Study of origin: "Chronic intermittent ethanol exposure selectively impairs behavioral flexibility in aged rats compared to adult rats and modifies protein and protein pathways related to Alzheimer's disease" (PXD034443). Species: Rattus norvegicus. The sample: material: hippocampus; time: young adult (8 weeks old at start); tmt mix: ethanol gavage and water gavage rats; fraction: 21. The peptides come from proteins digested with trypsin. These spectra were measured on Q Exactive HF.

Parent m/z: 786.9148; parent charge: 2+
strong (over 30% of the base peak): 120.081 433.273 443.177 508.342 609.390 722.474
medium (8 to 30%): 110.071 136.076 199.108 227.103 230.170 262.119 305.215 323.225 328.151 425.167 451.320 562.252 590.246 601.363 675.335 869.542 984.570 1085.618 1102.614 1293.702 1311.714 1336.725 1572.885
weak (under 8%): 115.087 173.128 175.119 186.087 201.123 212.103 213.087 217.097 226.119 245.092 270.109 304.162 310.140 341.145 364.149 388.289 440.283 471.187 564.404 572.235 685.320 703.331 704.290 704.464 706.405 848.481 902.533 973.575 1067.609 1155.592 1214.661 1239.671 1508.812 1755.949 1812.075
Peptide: FNPETDFLTGK(+304.21)
Est. probability: 0.99
Modifications: a TMTpro tag on K11; Chemical formula: C66[13C]7H110N14[15N]2O22; Precursor error: -0.4 ppm; Intensity explained: 65%; Cleavages seen: 9 of 10; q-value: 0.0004; From protein: Aconitate hydratase, mitochondrial (Aco2, Q9ER34); Position in protein: 507-517
Labelled peaks: 451.320 y1 | 508.342 y2 | 609.390 y3 | 722.474 y4 | 869.542 y5 | 984.570 y6 | 1085.618 y7 | 1214.661 y8 | 1311.714 y9 | 262.119 b2 | 704.290 b6 | 704.464 y4-H2O | 1067.609 y7-H2O | 1293.702 y9-H2O | 245.092 b2-NH3 | 471.187 b4-NH3 | 572.235 b5-NH3 | 199.108 int PE-CO | 212.103 int NP | 227.103 int PE | 310.140 int PET-H2O | 328.151 int PET | 341.145 int NPE | 364.149 int TDF | 443.177 int PETD | 590.246 int PETDF | 703.331 int PETDFL | 120.081 imm(F) | 305.215 intact tag